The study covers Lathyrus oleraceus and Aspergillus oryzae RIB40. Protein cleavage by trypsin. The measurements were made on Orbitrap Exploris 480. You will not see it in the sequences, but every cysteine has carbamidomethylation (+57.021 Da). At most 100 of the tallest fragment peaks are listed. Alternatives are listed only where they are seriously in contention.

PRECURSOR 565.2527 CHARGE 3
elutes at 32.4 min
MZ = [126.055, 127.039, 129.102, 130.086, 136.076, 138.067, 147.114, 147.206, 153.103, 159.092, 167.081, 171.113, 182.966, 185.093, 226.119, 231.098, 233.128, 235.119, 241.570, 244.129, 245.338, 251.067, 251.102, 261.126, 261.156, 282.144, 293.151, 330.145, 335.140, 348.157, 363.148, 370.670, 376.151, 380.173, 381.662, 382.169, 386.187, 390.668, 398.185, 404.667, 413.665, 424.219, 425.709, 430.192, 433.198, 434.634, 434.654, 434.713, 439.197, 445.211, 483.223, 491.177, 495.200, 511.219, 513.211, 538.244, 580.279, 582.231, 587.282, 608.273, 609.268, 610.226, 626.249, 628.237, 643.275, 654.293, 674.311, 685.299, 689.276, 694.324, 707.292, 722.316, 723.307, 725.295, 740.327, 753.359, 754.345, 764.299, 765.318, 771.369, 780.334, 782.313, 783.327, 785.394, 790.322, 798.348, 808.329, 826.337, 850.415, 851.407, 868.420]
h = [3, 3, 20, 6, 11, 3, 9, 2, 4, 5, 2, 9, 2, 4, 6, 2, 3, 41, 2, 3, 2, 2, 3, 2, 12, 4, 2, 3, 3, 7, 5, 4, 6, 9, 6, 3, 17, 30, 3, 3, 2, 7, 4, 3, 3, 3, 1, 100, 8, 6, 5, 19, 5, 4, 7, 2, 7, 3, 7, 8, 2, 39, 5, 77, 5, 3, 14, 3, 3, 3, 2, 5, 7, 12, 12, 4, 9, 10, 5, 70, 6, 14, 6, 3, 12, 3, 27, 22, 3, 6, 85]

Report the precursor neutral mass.
1692.736 Da. Working: subtract the proton mass 1.00728 from the m/z, then multiply by 3.

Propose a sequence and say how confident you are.
HPYDDPTPPSYYNK
ID confidence: 0.99

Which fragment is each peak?
129.10,y(1)-H2O
130.09,y(1)-NH3
136.08,imm(Y)
147.11,y(1)
167.08,int. PS-H2O
185.09,int. PS
235.12,b(2)
244.13,y(2)-NH3
251.10,int. SY
261.16,y(2)
282.14,int. PPS
330.15,int. PSY-H2O
348.16,int. PSY
363.15,b(6)²⁺
376.15,int. PYD
380.17,b(3)-H2O
386.19,y(6)²⁺
398.19,b(3)
404.67,b(7)-H2O²⁺
424.22,y(3)
425.71,y(7)-H2O²⁺
434.71,y(7)²⁺
445.21,int. PPSY
491.18,int. PYDD
495.20,b(4)-H2O
511.22,int. PSYY
513.21,b(4)
587.28,y(4)
608.27,int. PPSYY
610.23,b(5)-H2O
628.24,b(5)
674.31,y(5)
689.28,int. PYDDPT
722.32,int. PPSYYN
725.30,b(6)
753.36,y(6)-H2O
754.35,y(6)-NH3
765.32,b(13)-H2O²⁺
771.37,y(6)
798.35,a(7)
808.33,b(7)-H2O
826.34,b(7)
850.42,y(7)-H2O
868.42,y(7)

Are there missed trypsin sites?
None present.

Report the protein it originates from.
Carboxypeptidase (AO090103000026, Q2TZ11, Aspergillus oryzae), residues 361 to 374.